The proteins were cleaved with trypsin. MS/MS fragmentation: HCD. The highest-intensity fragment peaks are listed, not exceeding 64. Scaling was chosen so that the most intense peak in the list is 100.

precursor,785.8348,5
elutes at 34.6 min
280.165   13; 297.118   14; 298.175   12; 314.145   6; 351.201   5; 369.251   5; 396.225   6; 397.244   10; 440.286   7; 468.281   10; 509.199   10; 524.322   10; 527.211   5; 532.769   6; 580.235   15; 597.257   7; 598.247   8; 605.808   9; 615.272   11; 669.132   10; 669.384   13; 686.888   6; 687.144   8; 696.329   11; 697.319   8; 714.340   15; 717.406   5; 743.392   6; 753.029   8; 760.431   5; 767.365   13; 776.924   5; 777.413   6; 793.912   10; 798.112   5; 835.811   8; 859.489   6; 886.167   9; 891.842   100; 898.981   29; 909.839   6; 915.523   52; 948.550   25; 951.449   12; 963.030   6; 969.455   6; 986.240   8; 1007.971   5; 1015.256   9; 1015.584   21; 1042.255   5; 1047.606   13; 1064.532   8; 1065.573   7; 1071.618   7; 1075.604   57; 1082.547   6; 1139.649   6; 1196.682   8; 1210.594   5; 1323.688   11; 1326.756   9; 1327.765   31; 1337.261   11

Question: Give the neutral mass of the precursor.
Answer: Evaluating 5 × (m/z − 1.00728) gives 3924.138 Da.

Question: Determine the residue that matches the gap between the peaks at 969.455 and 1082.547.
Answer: The gap comes to 113.092. The residue that fits is leucine or isoleucine (L/I), residue mass 113.084.

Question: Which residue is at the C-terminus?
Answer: Arginine (R)

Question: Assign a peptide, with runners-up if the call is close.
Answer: QGQETAVAPSLVAPALNKPKKPLTSSSAAPQRPISTQR (very high, 99%)

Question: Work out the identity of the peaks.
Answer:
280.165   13 int. PSL-H2O; 297.118   14 b3-NH3; 298.175   12 int. PSL; 314.145   6 b3; 351.201   5 y6(2+); 369.251   5 n/a; 396.225   6 int. PALN; 397.244   10 int. PSLV; 440.286   7 int. KPLT; 468.281   10 int. PSLVA; 509.199   10 n/a; 524.322   10 int. PALNK; 527.211   5 b5-NH3; 532.769   6 n/a; 580.235   15 n/a; 597.257   7 b6-H2O; 598.247   8 b6-NH3; 605.808   9 n/a; 615.272   11 b6; 669.132   10 n/a; 669.384   13 n/a; 686.888   6 n/a; 687.144   8 n/a; 696.329   11 b7-H2O; 697.319   8 b7-NH3; 714.340   15 b7; 717.406   5 y20(3+); 743.392   6 y14(2+); 753.029   8 n/a; 760.431   5 n/a; 767.365   13 b8-H2O; 776.924   5 n/a; 777.413   6 n/a; 793.912   10 y15(2+); 798.112   5 y22(3+); 835.811   8 y23(3+); 859.489   6 y24(3+); 886.167   9 n/a; 891.842   100 y25(3+); 898.981   29 y17(2+); 909.839   6 n/a; 915.523   52 y26(3+); 948.550   25 y27(3+); 951.449   12 b10-H2O; 963.030   6 y18(2+); 969.455   6 b10; 986.240   8 y28(3+); 1007.971   5 n/a; 1015.256   9 y29(3+); 1015.584   21 y29(3+) isotope; 1042.255   5 n/a; 1047.606   13 y30(3+); 1064.532   8 b11-H2O; 1065.573   7 y9-NH3; 1071.618   7 n/a; 1075.604   57 y20(2+); 1082.547   6 b11; 1139.649   6 y21(2+); 1196.682   8 y22(2+); 1210.594   5 n/a; 1323.688   11 n/a; 1326.756   9 n/a; 1327.765   31 n/a; 1337.261   11 y25(2+)

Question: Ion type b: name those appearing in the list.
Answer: b3, b6, b7, b10 and b11.